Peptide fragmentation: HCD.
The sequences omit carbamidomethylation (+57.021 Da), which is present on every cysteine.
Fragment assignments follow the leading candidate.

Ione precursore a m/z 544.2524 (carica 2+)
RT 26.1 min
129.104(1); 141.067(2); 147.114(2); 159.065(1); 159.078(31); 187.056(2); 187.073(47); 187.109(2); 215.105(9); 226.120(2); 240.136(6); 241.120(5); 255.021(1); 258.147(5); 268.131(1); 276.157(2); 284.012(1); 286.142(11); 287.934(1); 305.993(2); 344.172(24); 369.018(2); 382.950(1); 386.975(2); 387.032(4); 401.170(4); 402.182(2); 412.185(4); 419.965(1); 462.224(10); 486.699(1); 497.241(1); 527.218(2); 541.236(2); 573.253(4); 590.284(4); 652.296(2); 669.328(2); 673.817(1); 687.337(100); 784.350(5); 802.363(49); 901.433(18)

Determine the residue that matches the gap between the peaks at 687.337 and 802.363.
The gap is 115.026, which matches aspartate (D), residue mass 115.027.

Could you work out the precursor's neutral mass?
1086.490 Da [(m/z − 1.00728) × 2].

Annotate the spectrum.
y1 at 147.114, y2 at 276.157, y4 at 462.224, y5 at 590.284, y6 at 687.337, y6²⁺ at 344.172, y7 at 802.363, y8 at 901.433, b2 at 187.073, b3 at 286.142, b4 at 401.170, y1-H2O at 129.104, y5-NH3 at 573.253, y6-H2O at 669.328, y7-H2O at 784.350, b3-H2O at 268.131, a2 at 159.078, a3 at 258.147, int. VD-CO at 187.109, int. VD at 215.105, int. PQ at 226.120, int. PQGE at 412.185

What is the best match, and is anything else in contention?
DAVDPQGEEK
Estimated probability: 0.99

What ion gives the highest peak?
Peak m/z 687.337 -> y6: the last 6 residues (PQGEEK), charge 1+.

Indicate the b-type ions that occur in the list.
b2, b3 and b4.